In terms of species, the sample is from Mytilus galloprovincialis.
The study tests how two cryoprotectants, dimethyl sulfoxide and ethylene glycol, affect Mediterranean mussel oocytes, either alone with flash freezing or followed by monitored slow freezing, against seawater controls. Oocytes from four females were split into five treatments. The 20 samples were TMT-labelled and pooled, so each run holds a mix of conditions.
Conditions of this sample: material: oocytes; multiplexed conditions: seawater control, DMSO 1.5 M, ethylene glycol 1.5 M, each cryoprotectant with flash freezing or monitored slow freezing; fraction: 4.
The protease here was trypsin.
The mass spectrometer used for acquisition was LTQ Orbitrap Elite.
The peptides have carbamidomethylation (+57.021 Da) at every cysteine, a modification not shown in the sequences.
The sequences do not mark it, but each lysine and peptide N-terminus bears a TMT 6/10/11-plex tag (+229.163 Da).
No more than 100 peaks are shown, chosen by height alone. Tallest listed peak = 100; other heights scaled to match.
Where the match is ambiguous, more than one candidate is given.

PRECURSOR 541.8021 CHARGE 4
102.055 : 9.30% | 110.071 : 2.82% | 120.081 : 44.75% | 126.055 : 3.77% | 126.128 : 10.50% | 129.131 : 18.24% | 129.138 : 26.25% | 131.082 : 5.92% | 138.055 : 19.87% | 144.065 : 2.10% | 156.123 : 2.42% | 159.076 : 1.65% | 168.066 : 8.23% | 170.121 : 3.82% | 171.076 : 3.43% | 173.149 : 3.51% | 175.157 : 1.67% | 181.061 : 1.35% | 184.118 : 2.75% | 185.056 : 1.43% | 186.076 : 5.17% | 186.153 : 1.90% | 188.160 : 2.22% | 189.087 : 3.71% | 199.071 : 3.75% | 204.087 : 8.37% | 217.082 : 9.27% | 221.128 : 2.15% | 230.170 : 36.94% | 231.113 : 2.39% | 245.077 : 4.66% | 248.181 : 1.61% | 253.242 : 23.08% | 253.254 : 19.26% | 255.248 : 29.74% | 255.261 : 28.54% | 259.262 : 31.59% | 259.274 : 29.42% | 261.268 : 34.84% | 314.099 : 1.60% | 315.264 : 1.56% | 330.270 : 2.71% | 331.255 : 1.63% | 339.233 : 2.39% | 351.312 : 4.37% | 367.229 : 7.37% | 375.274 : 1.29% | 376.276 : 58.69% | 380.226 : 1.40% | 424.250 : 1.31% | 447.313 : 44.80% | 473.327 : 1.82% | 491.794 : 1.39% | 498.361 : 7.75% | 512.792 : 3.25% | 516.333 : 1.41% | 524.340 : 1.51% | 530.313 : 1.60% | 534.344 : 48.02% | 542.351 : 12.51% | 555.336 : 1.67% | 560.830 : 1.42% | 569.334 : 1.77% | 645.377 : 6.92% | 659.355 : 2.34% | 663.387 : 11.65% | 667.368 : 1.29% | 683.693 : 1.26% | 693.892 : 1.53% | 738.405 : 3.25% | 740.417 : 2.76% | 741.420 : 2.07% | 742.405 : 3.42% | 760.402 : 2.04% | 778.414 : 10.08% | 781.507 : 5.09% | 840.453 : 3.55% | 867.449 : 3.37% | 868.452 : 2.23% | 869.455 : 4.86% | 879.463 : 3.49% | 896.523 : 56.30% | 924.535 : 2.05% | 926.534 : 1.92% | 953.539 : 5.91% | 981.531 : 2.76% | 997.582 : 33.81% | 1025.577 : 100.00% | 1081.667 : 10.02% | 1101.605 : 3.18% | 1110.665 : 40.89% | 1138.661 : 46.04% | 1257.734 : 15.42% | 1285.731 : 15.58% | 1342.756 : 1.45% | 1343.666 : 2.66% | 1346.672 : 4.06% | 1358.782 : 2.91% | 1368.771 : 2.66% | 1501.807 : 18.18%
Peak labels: y1 376.28, y2 447.31, y3 534.34, y4 663.39, y5 778.41, y6 879.46, b1 367.23, b1 2+ 184.12, b2 424.25, b3 781.51, b5 1025.58, b6 1138.66, b6 3+ 380.23, b7 1285.73, b8 2+ 693.89, b9 1501.81, y3-H2O 516.33, y4-H2O 645.38, y5-H2O 760.40, b6-H2O 2+ 560.83, b8-H2O 1368.77, b9-H2O 2+ 742.41, a1 339.23, a5 997.58, a6 1110.67, a7 1257.73, int. SA-CO 131.08, int. SA 159.08, int. TD-CO 189.09, int. TD-H2O 199.07, int. TD 217.08, int. DE 245.08, int. GKD 530.31, int. GKDE 659.36, imm. E 102.06, imm. H 110.07, imm. F 120.08, tag ion 230.17, reporter ion 126.13, reporter ion 129.13, reporter ion 129.14
Match: HGKDELFTDESAK
Posterior probability: 0.99
PTMs: only the fixed ones; Monoisotopic mass: 2163.1780 Da; Precursor error: +0.6 ppm; Intensity explained: 61%; Bond coverage: 11 of 12; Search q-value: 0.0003; Protein's organism: Mytilus galloprovincialis; Precursor neutral mass: 2163.179 Da